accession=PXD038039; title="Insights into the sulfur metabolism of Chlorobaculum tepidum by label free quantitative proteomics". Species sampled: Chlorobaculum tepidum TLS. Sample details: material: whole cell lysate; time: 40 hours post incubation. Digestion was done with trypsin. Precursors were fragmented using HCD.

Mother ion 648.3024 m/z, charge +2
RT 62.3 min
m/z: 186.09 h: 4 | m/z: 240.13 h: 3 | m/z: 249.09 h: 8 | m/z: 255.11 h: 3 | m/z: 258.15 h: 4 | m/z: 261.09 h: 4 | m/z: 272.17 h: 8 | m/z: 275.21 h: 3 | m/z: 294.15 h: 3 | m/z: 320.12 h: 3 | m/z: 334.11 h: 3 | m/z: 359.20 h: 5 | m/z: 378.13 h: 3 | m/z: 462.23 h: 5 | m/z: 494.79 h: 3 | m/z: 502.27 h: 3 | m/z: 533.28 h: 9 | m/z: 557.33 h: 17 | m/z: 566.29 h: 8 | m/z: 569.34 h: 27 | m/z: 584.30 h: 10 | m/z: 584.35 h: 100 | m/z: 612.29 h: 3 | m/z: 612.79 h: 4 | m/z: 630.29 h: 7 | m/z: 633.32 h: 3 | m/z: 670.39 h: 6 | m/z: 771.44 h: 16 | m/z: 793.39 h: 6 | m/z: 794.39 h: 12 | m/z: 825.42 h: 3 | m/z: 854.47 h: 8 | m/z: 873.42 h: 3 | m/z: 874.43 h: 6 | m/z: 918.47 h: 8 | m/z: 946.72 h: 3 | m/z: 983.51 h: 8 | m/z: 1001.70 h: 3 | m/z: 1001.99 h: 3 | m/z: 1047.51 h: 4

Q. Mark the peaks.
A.
- 249.09: b2
- 272.17: y2
- 359.20: y3
- 378.13: b3
- 569.34: y5
- 670.39: y6
- 771.44: y7
- 854.47: y8-CH4SO
- 918.47: y8
- 983.51: y9-CH4SO
- 1047.51: y9

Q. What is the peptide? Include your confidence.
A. M[Oxidation]TEM[Oxidation]TTPLSPR
Chance of being right: 99%